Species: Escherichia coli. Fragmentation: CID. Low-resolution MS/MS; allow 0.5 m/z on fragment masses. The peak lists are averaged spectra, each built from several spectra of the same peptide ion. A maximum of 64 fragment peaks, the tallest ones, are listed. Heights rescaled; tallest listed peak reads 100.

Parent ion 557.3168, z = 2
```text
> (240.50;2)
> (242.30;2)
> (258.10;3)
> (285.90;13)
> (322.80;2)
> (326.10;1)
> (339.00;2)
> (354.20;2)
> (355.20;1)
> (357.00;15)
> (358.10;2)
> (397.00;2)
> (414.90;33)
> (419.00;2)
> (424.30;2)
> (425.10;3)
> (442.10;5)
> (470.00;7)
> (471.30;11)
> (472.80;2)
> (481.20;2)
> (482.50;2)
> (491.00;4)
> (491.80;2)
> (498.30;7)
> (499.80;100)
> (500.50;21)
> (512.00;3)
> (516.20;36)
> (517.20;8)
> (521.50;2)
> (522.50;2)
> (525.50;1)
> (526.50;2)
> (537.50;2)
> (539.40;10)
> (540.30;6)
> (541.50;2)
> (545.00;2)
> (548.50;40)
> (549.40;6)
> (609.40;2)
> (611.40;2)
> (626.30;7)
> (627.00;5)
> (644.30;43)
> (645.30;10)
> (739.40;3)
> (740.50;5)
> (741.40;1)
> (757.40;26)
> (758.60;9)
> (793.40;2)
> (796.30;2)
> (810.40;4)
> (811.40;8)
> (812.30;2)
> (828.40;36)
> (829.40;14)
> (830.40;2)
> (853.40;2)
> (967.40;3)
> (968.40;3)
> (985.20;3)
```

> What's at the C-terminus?
That is lysine (K).

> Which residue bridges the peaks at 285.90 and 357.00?
The separation is 71.10, consistent with alanine (A) at residue mass 71.04.

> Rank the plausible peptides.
{"DGIAIKPTGNK": "99%"}

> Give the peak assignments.
419.00  y4
516.20  y5 +P
644.30  y6 +K
757.40  y7 +I
828.40  y8 +A
414.90  y8^2
471.30  y9^2 +I
499.80  y10^2 +G
285.90  b3 +DGI
357.00  b4 +A
853.40  b9
967.40  b10 +N
498.30  y5-H2O
626.30  y6-H2O
739.40  y7-H2O
810.40  y8-H2O
811.40  y8-NH3
339.00  b4-H2O
258.10  a3
548.50  precursor-H2O^2
358.10  b4 isotope
517.20  y5 isotope
645.30  y6 isotope
758.60  y7 isotope
812.30  y8-NH3 isotope
829.40  y8 isotope

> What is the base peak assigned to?
The peak at m/z 499.80 belongs to y10^2, i.e. the last 10 residues (GIAIKPTGNK), charge 2+.

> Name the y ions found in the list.
y4, y5, y6, y7, y8, y9 and y10.